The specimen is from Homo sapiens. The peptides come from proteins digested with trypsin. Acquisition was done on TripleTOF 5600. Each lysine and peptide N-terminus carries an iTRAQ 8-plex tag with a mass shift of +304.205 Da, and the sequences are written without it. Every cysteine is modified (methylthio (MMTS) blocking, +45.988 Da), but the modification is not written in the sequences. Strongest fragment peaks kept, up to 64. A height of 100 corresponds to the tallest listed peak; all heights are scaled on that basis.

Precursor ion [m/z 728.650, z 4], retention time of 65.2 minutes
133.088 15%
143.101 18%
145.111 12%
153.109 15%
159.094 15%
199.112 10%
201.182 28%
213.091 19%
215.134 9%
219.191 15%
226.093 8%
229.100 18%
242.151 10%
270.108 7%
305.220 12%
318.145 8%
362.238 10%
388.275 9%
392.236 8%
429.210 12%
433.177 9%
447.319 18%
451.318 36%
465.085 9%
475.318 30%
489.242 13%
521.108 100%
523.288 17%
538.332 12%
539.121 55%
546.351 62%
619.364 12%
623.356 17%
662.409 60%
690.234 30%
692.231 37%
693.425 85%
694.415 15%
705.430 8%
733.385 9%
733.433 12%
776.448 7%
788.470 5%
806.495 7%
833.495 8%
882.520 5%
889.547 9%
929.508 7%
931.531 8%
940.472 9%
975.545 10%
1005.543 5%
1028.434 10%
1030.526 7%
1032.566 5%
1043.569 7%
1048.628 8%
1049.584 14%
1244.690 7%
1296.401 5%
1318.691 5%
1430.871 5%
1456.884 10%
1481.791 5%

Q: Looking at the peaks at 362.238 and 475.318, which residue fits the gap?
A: gap=113.080; residue=leucine or isoleucine (L/I); residue mass=113.084

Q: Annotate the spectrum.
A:
immonium W 159.094
internal PDG 270.108
b1 362.238
internal WIE 429.210
a2 447.319
y1 451.318
b2 475.318
b3 546.351
y3 662.409
b4 693.425
y4 776.448
b5 806.495
y5 889.547
b7-NH3 1032.566
b7 1049.584
b10 1318.691

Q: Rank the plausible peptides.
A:
#1 GLAFIQDPDGYWIEILNPNK (99%)

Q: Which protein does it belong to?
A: Lactoylglutathione lyase (GLO1, Q04760), residues 160 to 179.

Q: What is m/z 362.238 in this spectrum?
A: You are looking at b1 at m/z 362.238, which corresponds to the first residue (G), charge 1+.

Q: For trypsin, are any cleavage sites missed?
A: No, none.

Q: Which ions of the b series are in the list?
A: b1, b2, b3, b4, b5, b7 and b10.